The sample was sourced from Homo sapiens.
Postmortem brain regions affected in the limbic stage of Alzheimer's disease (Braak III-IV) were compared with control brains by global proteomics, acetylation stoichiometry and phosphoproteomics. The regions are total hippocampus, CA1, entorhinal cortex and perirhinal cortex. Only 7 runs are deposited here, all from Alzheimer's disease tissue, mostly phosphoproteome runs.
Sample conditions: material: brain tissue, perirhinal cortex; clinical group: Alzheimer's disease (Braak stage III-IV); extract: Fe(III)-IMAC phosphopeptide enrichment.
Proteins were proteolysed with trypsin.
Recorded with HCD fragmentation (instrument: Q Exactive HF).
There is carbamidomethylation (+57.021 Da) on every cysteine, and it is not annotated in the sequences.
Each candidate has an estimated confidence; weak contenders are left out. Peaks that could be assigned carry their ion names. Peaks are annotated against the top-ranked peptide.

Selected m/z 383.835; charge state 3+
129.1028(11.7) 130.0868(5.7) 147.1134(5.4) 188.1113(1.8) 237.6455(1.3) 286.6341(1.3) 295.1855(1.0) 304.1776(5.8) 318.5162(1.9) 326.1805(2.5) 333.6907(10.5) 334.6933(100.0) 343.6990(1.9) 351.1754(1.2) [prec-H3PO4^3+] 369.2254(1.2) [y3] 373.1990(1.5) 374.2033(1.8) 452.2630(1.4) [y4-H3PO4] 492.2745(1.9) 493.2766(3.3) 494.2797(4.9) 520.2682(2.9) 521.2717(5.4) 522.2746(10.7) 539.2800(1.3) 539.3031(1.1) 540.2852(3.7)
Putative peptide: HVS[+79.9663]PVT[+79.9663]PPR
Estimated confidence: strong
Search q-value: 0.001
Protein match: Disintegrin and metalloproteinase domain-containing protein 9 (ADAM9, Q13443)